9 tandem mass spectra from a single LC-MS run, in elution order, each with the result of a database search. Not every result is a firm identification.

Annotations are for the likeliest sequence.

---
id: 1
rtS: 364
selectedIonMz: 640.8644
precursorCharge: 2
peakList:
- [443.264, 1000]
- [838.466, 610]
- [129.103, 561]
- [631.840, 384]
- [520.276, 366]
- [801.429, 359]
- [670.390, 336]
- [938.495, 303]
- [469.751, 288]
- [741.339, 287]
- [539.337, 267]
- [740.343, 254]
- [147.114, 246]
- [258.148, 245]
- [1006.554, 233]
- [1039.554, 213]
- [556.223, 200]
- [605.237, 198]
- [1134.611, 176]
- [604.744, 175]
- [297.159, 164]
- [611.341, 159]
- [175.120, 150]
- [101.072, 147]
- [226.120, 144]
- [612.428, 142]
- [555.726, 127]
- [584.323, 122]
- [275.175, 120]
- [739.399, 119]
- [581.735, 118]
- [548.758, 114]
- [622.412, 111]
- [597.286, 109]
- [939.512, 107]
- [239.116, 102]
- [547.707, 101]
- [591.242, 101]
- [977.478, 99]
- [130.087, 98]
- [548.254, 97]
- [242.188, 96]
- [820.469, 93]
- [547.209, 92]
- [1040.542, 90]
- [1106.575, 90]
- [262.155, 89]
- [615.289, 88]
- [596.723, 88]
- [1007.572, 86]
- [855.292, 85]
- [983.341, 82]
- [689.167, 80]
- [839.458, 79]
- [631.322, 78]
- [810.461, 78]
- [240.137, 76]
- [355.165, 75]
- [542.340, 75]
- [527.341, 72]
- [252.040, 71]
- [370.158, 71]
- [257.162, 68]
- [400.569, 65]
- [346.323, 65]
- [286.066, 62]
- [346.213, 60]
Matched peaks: y1 +K at 147.114, y2 +Q at 275.175, y3 +A at 346.213, y4 +P at 443.264, y5 +V at 542.340, y7 +GA at 670.390, y8 +M at 801.429, y9 +H at 938.495, y9++ at 469.751, y10 +T at 1039.554, y10++ at 520.276, y11++ +K at 584.323, b2 +LK at 242.188, b5 +THM at 611.341, b7 +GA at 739.399, b8 +V at 838.466, b10 +PA at 1006.554, b11 +Q at 1134.611, y1-H2O at 129.103, y1-NH3 at 130.087, y2-H2O at 257.162, y2-NH3 at 258.148, b8-H2O at 820.469, internal TH at 239.116, internal PAQ at 297.159, internal THM at 370.158, immonium Q at 101.072
Peptide: LKTHMGAVPAQK
ID confidence: very strong, 99%
Modifications: none
Intensity explained: 57%
Backbone bonds with an ion: 10 of 11
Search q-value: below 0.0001
Residues whose order the peaks leave open: G6-A7

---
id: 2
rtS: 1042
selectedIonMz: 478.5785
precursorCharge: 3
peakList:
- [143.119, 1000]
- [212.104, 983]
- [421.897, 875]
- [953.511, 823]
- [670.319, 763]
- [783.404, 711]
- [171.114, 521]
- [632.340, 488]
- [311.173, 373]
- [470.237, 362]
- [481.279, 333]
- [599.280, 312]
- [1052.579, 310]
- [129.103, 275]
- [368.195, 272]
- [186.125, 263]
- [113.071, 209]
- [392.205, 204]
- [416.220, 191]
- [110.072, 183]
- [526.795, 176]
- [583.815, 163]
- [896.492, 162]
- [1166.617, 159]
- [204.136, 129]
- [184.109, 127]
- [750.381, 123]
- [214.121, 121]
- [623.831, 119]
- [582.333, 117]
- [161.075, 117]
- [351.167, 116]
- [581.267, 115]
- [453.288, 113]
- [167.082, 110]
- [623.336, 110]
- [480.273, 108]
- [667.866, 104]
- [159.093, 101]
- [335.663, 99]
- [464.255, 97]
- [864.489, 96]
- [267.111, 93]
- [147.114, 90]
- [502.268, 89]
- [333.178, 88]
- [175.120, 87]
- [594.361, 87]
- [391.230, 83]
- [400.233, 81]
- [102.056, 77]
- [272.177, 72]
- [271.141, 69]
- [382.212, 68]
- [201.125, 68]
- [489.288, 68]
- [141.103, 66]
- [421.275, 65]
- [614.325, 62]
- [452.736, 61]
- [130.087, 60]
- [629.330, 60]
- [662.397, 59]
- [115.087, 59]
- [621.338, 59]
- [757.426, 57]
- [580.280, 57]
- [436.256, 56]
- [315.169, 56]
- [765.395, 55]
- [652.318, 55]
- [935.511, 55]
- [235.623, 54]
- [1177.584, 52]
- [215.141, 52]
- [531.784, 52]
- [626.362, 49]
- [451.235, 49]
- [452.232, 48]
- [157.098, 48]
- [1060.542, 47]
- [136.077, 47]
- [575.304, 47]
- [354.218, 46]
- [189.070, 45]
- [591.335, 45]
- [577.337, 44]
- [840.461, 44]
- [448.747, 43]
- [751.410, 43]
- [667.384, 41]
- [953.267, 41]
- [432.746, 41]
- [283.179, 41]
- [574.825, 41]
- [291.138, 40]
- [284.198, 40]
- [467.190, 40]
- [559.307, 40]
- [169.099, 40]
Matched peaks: y1 +R at 175.120, y2 +P at 272.177, y5 +EDL at 629.330, y5++ at 315.169, y6 +K at 757.426, y7++ +M(ox) at 452.736, y8++ +V at 502.268, y10++ +EI at 623.336, b2 +GM at 189.070, y7-CH4SO at 840.461, y10-CH4SO++ at 591.335, y10-H2O++ at 614.325, a2 at 161.075, immonium E at 102.056
Peptide: GMEIVM(ox)KEDLPR
ID confidence: strong, 90%
Modifications: oxidation on M6
Intensity explained: 6%
Backbone bonds with an ion: 7 of 11
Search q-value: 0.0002
Residues whose order the peaks leave open: G1-M2, E3-I4, E8-L10
Probable second peptide in the scan: VAPNVGILAEHEGK [z=3] - y1 at 147.114, b2 at 171.114, y2 at 204.136, y3 at 333.178, b4 at 382.212, y4 at 470.237, b5 at 481.279, y5 at 599.280, y6 at 670.319, y7 at 783.404, y8 at 896.492, y9 at 953.511, y10 at 1052.579

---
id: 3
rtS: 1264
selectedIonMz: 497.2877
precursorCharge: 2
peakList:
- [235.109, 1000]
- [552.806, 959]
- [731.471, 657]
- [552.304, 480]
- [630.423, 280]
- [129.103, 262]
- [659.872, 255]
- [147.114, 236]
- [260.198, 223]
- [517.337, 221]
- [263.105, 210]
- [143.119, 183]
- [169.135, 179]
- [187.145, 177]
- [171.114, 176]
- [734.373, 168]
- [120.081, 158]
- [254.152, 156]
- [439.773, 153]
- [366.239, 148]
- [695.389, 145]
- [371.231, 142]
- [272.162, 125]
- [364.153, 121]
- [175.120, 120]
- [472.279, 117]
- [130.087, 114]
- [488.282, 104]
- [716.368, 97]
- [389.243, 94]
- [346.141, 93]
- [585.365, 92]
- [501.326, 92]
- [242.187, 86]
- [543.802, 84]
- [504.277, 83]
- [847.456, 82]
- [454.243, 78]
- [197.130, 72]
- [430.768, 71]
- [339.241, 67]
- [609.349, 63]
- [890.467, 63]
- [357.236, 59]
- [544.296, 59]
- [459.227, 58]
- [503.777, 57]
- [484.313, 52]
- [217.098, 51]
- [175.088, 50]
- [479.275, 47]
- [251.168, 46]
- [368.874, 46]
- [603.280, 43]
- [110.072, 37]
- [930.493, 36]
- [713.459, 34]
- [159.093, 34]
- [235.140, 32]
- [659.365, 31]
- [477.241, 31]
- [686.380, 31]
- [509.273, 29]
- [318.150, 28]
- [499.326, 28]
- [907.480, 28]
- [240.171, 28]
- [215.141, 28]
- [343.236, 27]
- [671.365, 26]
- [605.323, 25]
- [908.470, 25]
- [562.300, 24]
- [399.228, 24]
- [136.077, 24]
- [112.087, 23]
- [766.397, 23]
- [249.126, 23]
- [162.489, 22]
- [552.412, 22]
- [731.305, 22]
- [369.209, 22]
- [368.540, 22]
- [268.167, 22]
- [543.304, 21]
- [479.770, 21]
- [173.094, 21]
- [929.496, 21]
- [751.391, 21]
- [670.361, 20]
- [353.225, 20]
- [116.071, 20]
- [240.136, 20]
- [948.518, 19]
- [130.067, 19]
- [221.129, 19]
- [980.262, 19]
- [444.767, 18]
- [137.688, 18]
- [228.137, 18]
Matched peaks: y1 +K at 147.114, y2 +L at 260.198, y3 +E at 389.243, y4 +K at 517.337, y5 +L at 630.423, y6 +T at 731.471, y6++ at 366.239, y7++ +F at 439.773, b2 +DF at 263.105, b3 +T at 364.153, b4 +L at 477.241, b6 +KE at 734.373, b7 +L at 847.456, y1-H2O at 129.103, y1-NH3 at 130.087, y2-H2O at 242.187, y3-H2O at 371.231, y4-H2O at 499.326, y6-H2O at 713.459, y6-H2O++ at 357.236, y7-H2O++ at 430.768, b3-H2O at 346.141, b4-H2O at 459.227, b6-H2O at 716.368, a2 at 235.109, p-H2O++ at 488.282, internal TL-CO at 187.145, internal TL-H2O at 197.130, internal TL at 215.141, internal FT-CO at 221.129, internal FT at 249.126, internal TLK at 343.236, internal TLKE at 472.279, internal LKEL at 484.313, immonium F at 120.081
Peptide: DFTLKELK
ID confidence: very strong, 99%
Modifications: none
Intensity explained: 53%
Backbone bonds with an ion: 7 of 7
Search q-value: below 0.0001
Residues whose order the peaks leave open: none

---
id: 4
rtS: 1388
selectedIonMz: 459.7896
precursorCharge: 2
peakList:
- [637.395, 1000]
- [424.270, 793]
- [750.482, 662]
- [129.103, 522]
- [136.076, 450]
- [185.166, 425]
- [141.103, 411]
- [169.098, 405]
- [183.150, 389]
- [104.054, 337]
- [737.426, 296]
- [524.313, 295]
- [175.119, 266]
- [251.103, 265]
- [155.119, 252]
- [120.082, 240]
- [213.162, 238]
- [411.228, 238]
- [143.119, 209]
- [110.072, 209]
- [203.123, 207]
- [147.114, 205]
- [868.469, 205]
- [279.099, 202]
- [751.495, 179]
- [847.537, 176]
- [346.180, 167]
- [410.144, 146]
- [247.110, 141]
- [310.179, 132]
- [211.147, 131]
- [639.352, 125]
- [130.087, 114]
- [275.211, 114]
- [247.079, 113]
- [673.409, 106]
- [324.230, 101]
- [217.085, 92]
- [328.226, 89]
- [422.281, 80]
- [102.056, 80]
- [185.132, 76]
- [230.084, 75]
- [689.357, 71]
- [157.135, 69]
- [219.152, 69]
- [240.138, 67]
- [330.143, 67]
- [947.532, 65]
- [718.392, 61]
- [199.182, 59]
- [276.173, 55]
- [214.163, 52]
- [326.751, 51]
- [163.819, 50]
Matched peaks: y1 +K at 147.114, y2 +Y at 310.179, y3 +T at 411.228, y4 +L at 524.313, y5 +L at 637.395, y6 +I at 750.482, y7 +P at 847.537, y7++ at 424.270, b2 +AP at 169.098, y1-H2O at 129.103, y1-NH3 at 130.087, a2 at 141.103, internal PI-CO at 183.150, internal PI at 211.147, internal PIL at 324.230, internal LLT at 328.226, immonium Y at 136.076
Peptide: APILLTYK
ID confidence: very strong, 99%
Modifications: none
Intensity explained: 52%
Backbone bonds with an ion: 7 of 7
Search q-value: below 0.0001
Residues whose order the peaks leave open: none

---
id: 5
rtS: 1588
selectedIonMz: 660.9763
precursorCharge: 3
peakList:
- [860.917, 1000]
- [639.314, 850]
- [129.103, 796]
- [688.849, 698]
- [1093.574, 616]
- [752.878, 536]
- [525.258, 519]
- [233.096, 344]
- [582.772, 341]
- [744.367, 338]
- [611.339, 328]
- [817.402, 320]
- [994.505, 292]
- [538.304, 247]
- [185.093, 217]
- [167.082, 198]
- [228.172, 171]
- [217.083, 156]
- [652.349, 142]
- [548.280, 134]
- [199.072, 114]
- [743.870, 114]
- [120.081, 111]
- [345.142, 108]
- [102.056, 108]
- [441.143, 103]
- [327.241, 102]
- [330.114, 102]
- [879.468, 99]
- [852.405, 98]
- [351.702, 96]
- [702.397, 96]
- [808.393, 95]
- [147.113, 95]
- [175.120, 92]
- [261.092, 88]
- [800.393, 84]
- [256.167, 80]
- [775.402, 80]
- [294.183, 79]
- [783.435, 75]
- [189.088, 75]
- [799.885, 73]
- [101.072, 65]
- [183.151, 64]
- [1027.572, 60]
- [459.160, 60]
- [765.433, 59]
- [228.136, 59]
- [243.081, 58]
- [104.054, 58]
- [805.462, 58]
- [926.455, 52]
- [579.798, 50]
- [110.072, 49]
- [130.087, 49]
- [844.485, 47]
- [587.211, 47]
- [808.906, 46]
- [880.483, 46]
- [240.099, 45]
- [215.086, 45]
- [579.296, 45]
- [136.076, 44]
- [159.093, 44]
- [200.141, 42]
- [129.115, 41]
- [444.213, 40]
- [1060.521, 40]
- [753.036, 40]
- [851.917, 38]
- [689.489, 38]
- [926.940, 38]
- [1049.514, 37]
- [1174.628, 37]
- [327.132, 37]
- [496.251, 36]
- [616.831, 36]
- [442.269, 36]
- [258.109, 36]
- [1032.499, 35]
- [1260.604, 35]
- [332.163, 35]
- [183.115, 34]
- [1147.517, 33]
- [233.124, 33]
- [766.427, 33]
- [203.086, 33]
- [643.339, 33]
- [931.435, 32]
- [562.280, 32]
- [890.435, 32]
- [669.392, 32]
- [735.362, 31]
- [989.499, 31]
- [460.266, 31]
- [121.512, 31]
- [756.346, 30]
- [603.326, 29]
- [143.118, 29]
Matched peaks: y1 +R at 175.120, y3 +RE at 460.266, y5 +LE at 702.397, y5++ at 351.702, y8 +TMD at 1049.514, y8++ at 525.258, y9++ +D at 582.772, y10++ +L at 639.314, y11++ +V at 688.849, y12++ +Q at 752.878, y14++ +SE at 860.917, b2 +EM at 261.092, y6-NH3 at 800.393, y7-NH3 at 931.435, y9-NH3 at 1147.517, y10-NH3 at 1260.604, y12-H2O++ at 743.870, y12-NH3++ at 744.367, y13-H2O++ at 808.393, y14-H2O++ at 851.917, y14-NH3++ at 852.405, b2-H2O at 243.081, b3-H2O at 330.114, b4-H2O at 459.160, b5-H2O at 587.211, a1 at 102.056, a2 at 233.096, internal SE-CO at 189.088, internal SE-H2O at 199.072, internal QV-CO at 200.141, internal SE at 217.083, internal QV at 228.136, internal EQ-H2O at 240.099, internal EQ at 258.109, internal SEQ-H2O at 327.132, internal SEQ at 345.142, internal SEQV at 444.213, immonium Q at 101.072, immonium M at 104.054, immonium R at 129.115
Peptide: EMSEQVLDTMDLERER
ID confidence: very strong, 99%
Modifications: none
Intensity explained: 54%
Backbone bonds with an ion: 9 of 15
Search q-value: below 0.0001
Residues whose order the peaks leave open: E1-M2, S3-E4, T9-D11, L12-E13, R14-E15
Probable second peptide in the scan: VKVDNLNPFFK [z=2] - y1 at 147.113, b2 at 228.172, y2 at 294.183, b3 at 327.241, b4 at 442.269, y4 at 538.304, y5 at 652.349, b6 at 669.392, y6 at 765.433, b7 at 783.435, y8 at 994.505, y9 at 1093.574, b10 at 1174.628

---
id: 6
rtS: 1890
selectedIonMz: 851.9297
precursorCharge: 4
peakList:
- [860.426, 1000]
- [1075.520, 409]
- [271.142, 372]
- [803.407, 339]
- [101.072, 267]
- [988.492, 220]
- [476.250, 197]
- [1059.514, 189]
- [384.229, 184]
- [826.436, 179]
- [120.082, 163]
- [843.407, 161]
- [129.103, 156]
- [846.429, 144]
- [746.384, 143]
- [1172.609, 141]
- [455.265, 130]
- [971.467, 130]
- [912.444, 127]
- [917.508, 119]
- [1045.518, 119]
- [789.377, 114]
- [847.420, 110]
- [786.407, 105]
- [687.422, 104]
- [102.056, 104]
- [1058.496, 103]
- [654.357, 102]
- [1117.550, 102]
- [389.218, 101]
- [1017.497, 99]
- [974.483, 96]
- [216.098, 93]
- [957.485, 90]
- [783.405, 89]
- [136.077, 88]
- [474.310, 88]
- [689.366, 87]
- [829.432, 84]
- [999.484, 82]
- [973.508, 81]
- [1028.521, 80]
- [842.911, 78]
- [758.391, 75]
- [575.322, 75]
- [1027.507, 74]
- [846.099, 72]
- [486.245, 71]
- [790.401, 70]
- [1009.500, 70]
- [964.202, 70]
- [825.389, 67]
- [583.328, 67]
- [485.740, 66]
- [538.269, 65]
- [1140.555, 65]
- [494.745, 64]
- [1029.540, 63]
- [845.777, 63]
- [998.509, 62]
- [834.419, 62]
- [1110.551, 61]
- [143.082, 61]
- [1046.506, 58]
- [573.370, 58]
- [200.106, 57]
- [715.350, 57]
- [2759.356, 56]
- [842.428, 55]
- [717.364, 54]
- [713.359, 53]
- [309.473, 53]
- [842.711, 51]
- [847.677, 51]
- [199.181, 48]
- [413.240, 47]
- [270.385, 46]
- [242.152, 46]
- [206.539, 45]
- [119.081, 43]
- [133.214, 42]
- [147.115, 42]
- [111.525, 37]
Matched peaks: y1 +K at 147.115, y4 +GGQ at 389.218, y5 +S at 476.250, y6 +V at 575.322, y7 +N at 689.366, y8 +G at 746.384, y9 +G at 803.407, y10 +G at 860.426, y11 +Q at 988.492, y11++ at 494.745, y12 +S at 1075.520, y12++ at 538.269, y21++ at 1017.497, y31+++ at 1045.518, b2 +AA at 143.082, b3 +Q at 271.142, b4 +I at 384.229, b5 +A at 455.265, b6 +Q at 583.328, b7 +A at 654.357, b8 +E at 783.405, b9 +E at 912.444, b10 +F at 1059.514, b11 +I at 1172.609, y1-H2O at 129.103, y10-H2O at 842.428, y10-NH3 at 843.407, y11-NH3 at 971.467, y11-H2O++ at 485.740, y12-NH3 at 1058.496, b15-NH3++ at 790.401, p-H2O++++ at 847.420, p-NH3++++ at 847.677, internal AQ at 200.106, internal SQ at 216.098, internal QI at 242.152, immonium Q at 101.072, immonium E at 102.056, immonium F at 120.082, y11-H2O++ 13C at 486.245
Peptide: AAQIAQAEEFIAQKPEGFASEISQGGGNVSGGQK
ID confidence: very strong, 99%
Modifications: none
Intensity explained: 66%
Backbone bonds with an ion: 21 of 33
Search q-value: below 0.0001
Residues whose order the peaks leave open: A12-Q13, K14-I22, G31-Q33

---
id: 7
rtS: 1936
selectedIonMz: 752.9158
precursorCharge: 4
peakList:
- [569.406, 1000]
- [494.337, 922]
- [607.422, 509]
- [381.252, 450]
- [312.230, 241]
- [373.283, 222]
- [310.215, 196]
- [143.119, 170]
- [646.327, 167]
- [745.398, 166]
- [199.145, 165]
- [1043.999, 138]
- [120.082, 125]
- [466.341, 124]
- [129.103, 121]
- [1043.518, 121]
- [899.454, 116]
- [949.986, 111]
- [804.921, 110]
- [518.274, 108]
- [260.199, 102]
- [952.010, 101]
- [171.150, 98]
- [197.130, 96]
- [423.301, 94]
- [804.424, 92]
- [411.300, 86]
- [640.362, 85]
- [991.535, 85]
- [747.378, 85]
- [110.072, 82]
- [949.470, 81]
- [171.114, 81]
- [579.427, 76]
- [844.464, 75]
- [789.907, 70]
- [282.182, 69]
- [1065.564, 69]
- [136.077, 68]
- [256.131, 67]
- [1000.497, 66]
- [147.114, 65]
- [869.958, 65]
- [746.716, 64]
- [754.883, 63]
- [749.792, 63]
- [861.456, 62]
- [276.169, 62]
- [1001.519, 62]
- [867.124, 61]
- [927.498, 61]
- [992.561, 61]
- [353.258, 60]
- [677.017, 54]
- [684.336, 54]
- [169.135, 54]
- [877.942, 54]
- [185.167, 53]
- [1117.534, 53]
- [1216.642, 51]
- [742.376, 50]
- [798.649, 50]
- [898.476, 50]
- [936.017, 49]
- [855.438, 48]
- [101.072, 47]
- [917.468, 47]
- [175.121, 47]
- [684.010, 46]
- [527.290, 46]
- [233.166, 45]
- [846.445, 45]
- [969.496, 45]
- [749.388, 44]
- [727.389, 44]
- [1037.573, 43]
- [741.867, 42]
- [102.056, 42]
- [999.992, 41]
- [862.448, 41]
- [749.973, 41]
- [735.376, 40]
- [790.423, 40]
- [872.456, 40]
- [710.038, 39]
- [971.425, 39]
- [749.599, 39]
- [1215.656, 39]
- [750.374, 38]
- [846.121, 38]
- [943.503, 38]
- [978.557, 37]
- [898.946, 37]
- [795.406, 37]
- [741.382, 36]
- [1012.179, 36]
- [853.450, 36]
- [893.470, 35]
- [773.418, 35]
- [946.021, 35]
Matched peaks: y1 +R at 175.121, y5 at 518.274, y6 +Q at 646.327, y7 +V at 745.398, y8 +V at 844.464, y9 +F at 991.535, y17++ at 952.010, y19++ +LN at 1065.564, y22++ +NSV at 1215.656, b2 +VV at 199.145, b3 +L at 312.230, b4 +V at 411.300, y7-H2O at 727.389, y17-NH3++ at 943.503, y18-NH3++ at 1000.497, a2 at 171.150, immonium Q at 101.072, immonium E at 102.056, immonium F at 120.082
Peptide: VVLVPANSVLNIRNDQGEVFVVQNGTAR
ID confidence: strong, 90%
Modifications: none
Intensity explained: 18%
Backbone bonds with an ion: 12 of 27
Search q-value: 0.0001
Residues whose order the peaks leave open: P5-A6, N7-V9, L10-N11, I12-V19, N24-A27

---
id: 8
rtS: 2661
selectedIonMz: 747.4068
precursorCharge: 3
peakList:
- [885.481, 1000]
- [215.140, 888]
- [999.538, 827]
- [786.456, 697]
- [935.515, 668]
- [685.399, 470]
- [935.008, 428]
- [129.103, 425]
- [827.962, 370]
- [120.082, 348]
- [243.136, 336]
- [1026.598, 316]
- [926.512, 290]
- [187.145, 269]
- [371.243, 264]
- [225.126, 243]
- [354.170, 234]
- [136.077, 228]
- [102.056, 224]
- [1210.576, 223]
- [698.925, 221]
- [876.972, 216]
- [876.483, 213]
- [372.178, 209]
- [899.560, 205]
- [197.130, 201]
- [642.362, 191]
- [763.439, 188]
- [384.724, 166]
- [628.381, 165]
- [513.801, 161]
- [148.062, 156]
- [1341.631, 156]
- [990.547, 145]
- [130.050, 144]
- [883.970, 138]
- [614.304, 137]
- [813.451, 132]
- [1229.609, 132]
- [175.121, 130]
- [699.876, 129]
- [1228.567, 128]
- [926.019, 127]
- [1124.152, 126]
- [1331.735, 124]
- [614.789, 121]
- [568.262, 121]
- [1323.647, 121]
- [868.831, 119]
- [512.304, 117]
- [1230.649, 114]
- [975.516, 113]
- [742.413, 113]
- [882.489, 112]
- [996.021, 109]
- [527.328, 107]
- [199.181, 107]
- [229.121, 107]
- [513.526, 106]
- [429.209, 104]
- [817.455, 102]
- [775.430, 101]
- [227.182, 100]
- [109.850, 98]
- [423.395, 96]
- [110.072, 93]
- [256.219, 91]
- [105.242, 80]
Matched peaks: y1 +R at 175.121, y3 +PV at 371.243, y5 +GV at 527.328, y6 +T at 628.381, y7 +G at 685.399, y8 +T at 786.456, y13++ at 698.925, y14++ +E at 763.439, y15++ +E at 827.962, y16++ +D at 885.481, y17++ +V at 935.008, y18++ +E at 999.538, b2 +EL at 243.136, b3 +E at 372.178, b10 at 1228.567, b10++ at 614.789, b11 +I at 1341.631, y8-H2O++ at 384.724, y9-NH3 at 882.489, y16-H2O++ at 876.483, y16-NH3++ at 876.972, y17-H2O++ at 926.019, y17-NH3++ at 926.512, b2-H2O at 225.126, b3-H2O at 354.170, b5-H2O at 568.262, b10-H2O at 1210.576, b11-H2O at 1323.647, a1 at 102.056, a2 at 215.140, internal VP at 197.130, internal EV at 229.121, y17++ 13C at 935.515
Peptide: ELEVDEEIRDILTGTGVPVR
ID confidence: strong, 90%
Modifications: none
Intensity explained: 65%
Backbone bonds with an ion: 14 of 19
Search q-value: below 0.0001
Residues whose order the peaks leave open: E1-L2, I8-D10, G16-V17, P18-V19

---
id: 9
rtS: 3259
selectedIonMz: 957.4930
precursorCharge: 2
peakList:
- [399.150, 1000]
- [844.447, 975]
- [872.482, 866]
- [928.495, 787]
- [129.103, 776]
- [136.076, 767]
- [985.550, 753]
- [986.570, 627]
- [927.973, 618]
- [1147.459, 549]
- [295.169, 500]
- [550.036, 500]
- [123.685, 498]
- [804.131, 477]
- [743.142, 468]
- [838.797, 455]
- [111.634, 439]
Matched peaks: y9 at 985.550
Peptide: KAEGESGVNGALSPEDVVR
ID confidence: weak, 60%

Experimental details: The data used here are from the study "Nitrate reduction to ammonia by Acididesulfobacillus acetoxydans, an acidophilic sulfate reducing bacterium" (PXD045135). Source organism: Acididesulfobacillus acetoxydans. Sample details: strain: DSM 29876; material: cells; medium: anoxic basal medium with glycerol and yeast extract; time: mid-exponential phase; treatment: nitrate as electron acceptor (20 mM nitrate). The sample was digested using trypsin. Data were collected with HCD fragmentation on Orbitrap Exploris 480.